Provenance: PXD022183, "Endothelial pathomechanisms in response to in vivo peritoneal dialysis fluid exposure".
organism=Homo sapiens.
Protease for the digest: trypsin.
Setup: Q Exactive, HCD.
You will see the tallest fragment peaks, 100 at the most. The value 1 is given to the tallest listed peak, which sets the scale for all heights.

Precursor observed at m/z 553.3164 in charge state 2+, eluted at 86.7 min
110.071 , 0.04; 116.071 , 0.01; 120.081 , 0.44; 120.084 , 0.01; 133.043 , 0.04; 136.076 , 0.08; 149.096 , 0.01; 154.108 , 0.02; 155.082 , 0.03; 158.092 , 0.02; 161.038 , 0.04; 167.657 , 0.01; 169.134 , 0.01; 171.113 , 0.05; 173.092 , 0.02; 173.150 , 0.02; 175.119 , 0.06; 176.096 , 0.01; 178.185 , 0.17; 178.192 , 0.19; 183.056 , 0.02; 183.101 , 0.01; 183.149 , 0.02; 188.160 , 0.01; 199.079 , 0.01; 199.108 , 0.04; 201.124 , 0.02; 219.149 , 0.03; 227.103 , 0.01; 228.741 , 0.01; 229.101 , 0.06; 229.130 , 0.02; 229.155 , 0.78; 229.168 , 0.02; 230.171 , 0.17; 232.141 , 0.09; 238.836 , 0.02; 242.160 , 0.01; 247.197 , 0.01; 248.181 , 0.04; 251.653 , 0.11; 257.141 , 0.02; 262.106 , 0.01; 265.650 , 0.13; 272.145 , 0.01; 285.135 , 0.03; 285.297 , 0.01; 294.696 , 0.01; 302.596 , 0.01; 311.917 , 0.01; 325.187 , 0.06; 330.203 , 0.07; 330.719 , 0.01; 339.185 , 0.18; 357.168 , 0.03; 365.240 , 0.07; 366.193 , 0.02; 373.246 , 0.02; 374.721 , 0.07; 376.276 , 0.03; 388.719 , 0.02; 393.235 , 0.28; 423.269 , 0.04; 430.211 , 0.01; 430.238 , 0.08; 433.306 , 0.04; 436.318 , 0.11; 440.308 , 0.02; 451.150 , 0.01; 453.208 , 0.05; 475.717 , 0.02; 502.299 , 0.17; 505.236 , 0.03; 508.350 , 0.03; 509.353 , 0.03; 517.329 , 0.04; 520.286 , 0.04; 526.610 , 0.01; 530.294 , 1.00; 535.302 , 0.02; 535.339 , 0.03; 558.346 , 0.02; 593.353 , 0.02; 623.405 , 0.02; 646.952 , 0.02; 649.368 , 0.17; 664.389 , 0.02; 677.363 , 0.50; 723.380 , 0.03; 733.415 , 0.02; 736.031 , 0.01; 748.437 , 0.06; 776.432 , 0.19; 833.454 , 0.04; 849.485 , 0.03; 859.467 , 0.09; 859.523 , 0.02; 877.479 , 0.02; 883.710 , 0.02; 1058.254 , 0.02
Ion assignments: 229.155 is y2 | 330.203 is y3 | 393.235 is b1 | 530.294 is b2 | 677.363 is b3 | 776.432 is b4 | 388.719 is b4++ | 877.479 is b5 | 859.467 is b5-H2O | 430.238 is b5-H2O++ | 365.240 is a1 | 502.299 is a2 | 649.368 is a3 | 748.437 is a4 | 849.485 is a5 | 171.113 is internal TP-CO | 199.108 is internal TP | 201.124 is internal VT | 257.141 is internal HF-CO | 285.135 is internal HF | 110.071 is Imm-H | 120.081 is Imm-F | 136.076 is Imm-Y | 230.171 is tag ion
Best candidate: [+229.1629]-YHFVTPL
Confidence in the match: 0.80
Competing matches: nothing close
Measured neutral mass: 1104.618 Da